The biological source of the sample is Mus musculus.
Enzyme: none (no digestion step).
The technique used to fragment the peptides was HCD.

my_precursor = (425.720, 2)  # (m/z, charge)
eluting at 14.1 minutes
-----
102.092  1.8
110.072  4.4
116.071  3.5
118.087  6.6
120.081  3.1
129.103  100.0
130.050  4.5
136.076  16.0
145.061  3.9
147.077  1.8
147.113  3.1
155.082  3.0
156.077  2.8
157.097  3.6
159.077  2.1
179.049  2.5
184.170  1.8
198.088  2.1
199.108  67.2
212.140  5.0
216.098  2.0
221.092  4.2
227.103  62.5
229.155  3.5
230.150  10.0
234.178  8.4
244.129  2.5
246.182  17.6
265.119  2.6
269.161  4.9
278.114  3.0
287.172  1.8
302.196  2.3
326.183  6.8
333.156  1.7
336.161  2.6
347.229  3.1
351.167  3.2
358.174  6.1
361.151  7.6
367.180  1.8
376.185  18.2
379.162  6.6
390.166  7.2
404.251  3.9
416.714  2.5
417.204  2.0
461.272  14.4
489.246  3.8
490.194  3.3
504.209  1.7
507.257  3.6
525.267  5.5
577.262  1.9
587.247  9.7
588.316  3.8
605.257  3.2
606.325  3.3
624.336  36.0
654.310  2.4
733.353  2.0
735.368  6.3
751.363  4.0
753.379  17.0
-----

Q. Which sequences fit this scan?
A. PEYGGTKV
Reliability: firm

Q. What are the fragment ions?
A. y1 +V at 118.087, y2 +K at 246.182, y3 +T at 347.229, y4 +G at 404.251, y5 +G at 461.272, y6 +Y at 624.336, y7 +E at 753.379, b2 +PE at 227.103, b3 +Y at 390.166, b5 +GG at 504.209, b6 +T at 605.257, b7 +K at 733.353, b7++ at 367.180, y2-NH3 at 229.155, y6-H2O at 606.325, y7-H2O at 735.368, b6-H2O at 587.247, b7-H2O++ at 358.174, a2 at 199.108, a6 at 577.262, precursor-H2O++ at 416.714, precursor-NH3++ at 417.204, int. GT at 159.077, int. GGT-H2O at 198.088, int. TK-H2O at 212.140, int. GGT at 216.098, int. YG at 221.092, int. TK at 230.150, int. GTK-H2O at 269.161, int. YGG at 278.114, int. GTK at 287.172, int. YGGT at 379.162, immonium Y at 136.076

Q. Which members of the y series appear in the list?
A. y1, y2, y3, y4, y5, y6 and y7.

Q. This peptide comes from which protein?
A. 10 kDa heat shock protein, mitochondrial (Hspe1, Q64433), residues 74 to 81; the same sequence is also encoded elsewhere (other genes: 1).

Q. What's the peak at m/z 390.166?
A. That peak, m/z 390.166, is b3: the first 3 residues (PEY), charge 1+.